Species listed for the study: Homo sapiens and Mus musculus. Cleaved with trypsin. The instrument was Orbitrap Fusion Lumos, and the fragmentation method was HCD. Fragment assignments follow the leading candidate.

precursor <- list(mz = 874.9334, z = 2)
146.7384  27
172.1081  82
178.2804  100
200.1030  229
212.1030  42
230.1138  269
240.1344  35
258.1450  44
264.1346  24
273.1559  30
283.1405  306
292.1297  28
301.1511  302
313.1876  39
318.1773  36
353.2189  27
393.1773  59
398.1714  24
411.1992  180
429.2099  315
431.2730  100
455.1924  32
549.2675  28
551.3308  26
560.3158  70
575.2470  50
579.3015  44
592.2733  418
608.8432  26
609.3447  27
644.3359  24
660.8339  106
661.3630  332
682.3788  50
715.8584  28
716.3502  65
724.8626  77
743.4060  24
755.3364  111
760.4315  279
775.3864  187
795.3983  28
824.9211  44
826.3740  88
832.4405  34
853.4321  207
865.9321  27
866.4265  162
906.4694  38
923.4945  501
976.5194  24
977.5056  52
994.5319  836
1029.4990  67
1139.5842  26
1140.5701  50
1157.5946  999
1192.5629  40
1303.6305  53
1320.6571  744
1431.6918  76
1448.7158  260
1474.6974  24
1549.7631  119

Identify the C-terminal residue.
K, that is, lysine.

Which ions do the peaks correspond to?
431.2730 (y3 +RQK), 560.3158 (y4 +E), 661.3630 (y5 +T), 760.4315 (y6 +V), 923.4945 (y7 +Y), 994.5319 (y8 +A), 1157.5946 (y9 +Y), 579.3015 (y9++), 1320.6571 (y10 +Y), 660.8339 (y10++), 1448.7158 (y11 +Q), 724.8626 (y11++), 1549.7631 (y12 +T), 775.3864 (y12++), 824.9211 (y13++ +V), 200.1030 (b2 +(carb)-GV), 301.1511 (b3 +T), 429.2099 (b4 +Q), 592.2733 (b5 +Y), 755.3364 (b6 +Y), 826.3740 (b7 +A), 1474.6974 (b12), 258.1450 (y2-NH3), 644.3359 (y5-NH3), 743.4060 (y6-NH3), 906.4694 (y7-NH3), 976.5194 (y8-H2O), 977.5056 (y8-NH3), 1139.5842 (y9-H2O), 1140.5701 (y9-NH3), 1303.6305 (y10-NH3), 1431.6918 (y11-NH3), 715.8584 (y11-H2O++), 716.3502 (y11-NH3++), 283.1405 (b3-H2O), 411.1992 (b4-H2O), 575.2470 (b5-NH3), 172.1081 (a2), 273.1559 (a3), 865.9321 (precursor-H2O++), 866.4265 (precursor-NH3++), 212.1030 (int TQ-H2O), 230.1138 (int TQ), 264.1346 (int QY-CO), 292.1297 (int QY), 393.1773 (int TQY), 398.1714 (int YYA), 455.1924 (int QYY)

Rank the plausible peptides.
(carb)-GVTQYYAYVTERQK
Reliability: 90%
Lower-ranked matches: none found

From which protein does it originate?
Probable ATP-dependent RNA helicase DDX6 (DDX6, P26196, Homo sapiens), residues 308 to 321 (not unique: other genes encoding it, 1).

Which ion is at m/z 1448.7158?
The peak at m/z 1448.7158 comes from y11, that is, the last 11 residues (QYYAYVTERQK), charge 1+.

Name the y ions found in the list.
y3, y4, y5, y6, y7, y8, y9, y10, y11, y12 and y13.

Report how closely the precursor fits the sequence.
We calculate m/z 874.9338, so the error is -0.4 ppm.